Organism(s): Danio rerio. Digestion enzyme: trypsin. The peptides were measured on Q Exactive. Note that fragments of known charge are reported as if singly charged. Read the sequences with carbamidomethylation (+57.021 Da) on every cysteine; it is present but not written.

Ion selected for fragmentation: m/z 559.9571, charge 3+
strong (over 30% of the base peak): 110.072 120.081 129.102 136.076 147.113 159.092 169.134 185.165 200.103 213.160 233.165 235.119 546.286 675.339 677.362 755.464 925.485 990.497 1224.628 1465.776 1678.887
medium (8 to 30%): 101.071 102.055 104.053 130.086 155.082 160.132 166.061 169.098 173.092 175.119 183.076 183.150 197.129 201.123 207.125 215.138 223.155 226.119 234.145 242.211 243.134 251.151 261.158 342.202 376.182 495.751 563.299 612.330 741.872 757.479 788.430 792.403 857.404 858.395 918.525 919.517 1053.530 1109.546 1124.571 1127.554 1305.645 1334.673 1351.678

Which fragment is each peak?
101.07 Q immonium; 110.07 H immonium; 120.08 F immonium; 159.09 W immonium; 169.13 a2; 175.12 y1; 197.13 b2; 495.75 y9 2+; 677.36 y6; 792.40 y7; 990.50 y9; 1109.55 y10-H2O; 1127.55 y10; 1224.63 y11

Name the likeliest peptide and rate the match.
PVWAPHPTDGFQLGR (confidence 0.98)

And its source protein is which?
Unconventional myosin-VI (myo6a, A0A8M9PH95), residues 6 to 20.

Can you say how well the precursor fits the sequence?
Since the calculated m/z is 559.9547, the error works out to +4.3 ppm.

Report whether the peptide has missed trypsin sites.
Zero missed sites.